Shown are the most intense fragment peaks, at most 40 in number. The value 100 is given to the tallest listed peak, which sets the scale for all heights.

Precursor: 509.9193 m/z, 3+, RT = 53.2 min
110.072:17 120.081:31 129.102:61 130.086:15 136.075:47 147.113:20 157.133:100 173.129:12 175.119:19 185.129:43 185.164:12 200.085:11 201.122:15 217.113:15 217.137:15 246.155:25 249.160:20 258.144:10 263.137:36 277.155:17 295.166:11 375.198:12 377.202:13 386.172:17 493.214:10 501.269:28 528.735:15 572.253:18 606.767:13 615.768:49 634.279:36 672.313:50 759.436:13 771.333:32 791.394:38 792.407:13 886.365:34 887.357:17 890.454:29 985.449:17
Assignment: ALLSSAVDHGSDEAR
Certainty: almost certain, 99%
PTMs: none | Mass error: +2.3 ppm | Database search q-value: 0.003 | From protein: T-complex protein 1 subunit beta (Cct2, P80314) | Protein positions: 140-154 | Taxon: Mus musculus | Specificity: one end was not made by the enzyme
Fragment matches: 110.072 -> imm H, 157.133 -> a2, 173.129 -> internal-LS-CO, 175.119 -> y1, 185.129 -> b2, 201.122 -> internal-LS, 246.155 -> y2, 258.144 -> internal-SAV, 375.198 -> y3, 386.172 -> y7^2+, 493.214 -> y9^2+, 528.735 -> y10^2+, 572.253 -> y11^2+, 606.767 -> y12-H2O^2+, 615.768 -> y12^2+, 634.279 -> y6, 672.313 -> y13^2+, 771.333 -> y7, 886.365 -> y8, 887.357 -> y8 isotope

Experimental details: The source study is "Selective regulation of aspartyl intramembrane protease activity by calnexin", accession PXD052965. Species: Mus musculus. The study characterises the in vivo interactome of the testis-specific intramembrane protease SPPL2c. SPPL2c complexes were immunoprecipitated with anti-SPPL2c beads from testis lysates of wild type and SPPL2c-deficient mice and analysed by label-free LC-MS/MS to find co-purified partners. Conditions of this sample: material: testis; treatment: immunoprecipitation with anti-SPPL2c beads; extract: 0.5% DDM lysate, on-bead tryptic digest. The peptides come from proteins digested with trypsin. The mass spectrometer was Q Exactive HF.